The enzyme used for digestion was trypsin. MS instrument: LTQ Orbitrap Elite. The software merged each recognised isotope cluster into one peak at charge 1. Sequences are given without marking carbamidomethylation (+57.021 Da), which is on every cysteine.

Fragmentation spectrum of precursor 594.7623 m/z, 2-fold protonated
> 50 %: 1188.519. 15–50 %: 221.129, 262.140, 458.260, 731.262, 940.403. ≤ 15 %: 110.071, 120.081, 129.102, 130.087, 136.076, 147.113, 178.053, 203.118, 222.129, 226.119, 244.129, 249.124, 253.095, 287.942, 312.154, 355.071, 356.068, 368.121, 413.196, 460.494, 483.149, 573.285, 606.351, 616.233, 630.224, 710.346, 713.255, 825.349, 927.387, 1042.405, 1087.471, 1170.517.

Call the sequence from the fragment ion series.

Neutral mass 1187.510 Da (precursor m/z 594.7623, 2+).

y ladder as read from the C-terminus, with water plus a proton (19.018) as the base:
y1 147.113: +128.095 = K
y2 262.140: +115.027 = D
y4 458.260: +196.120 = a gap (could be P + V, in either order)
y5 573.285: +115.025 = D
y6 710.346: +137.061 = H
y8 940.403: +230.057 = tentatively D + D
y9 1087.471: +147.068 = F
Remainder from the last y ion to MH+: 101.05 = T

Series: b; read from: N-terminus; start: a proton (1.007):
b2 249.124: +248.117 = a gap (could be F + T, in either order)
b ion 616.233: +367.109 = an unassigned stretch
b ion 731.262: +115.029 = D
b ion 927.387: +196.125 = a gap (could be P + V, in either order)
b ion 1042.405: +115.018 = D
From the last b ion up to MH+ less water: 128.10 = K

From these steps alone: TF<230.057>HD<196.125>DK.

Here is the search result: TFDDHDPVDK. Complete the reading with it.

The gap of 230.057 is DD, calculated 230.054.
The gap of 196.125 is PV, calculated 196.121.
The peptide's calculated mass is 1187.509 Da.

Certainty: 0.99
What each peak is:
m/z 110.071: imm. H
m/z 120.081: imm. F
m/z 129.102: y1-H2O
m/z 130.087: y1-NH3
m/z 147.113: y1
m/z 221.129: a2
m/z 244.129: y2-H2O
m/z 249.124: b2
m/z 253.095: DH internal
m/z 262.140: y2
m/z 312.154: DPV internal
m/z 368.121: DDH internal
m/z 413.196: y7 2+
m/z 458.260: y4
m/z 483.149: DDHD internal
m/z 573.285: y5
m/z 616.233: b5
m/z 710.346: y6
m/z 713.255: b6-H2O
m/z 731.262: b6
m/z 927.387: b8
m/z 940.403: y8
m/z 1042.405: b9
m/z 1087.471: y9
m/z 1188.519: precursor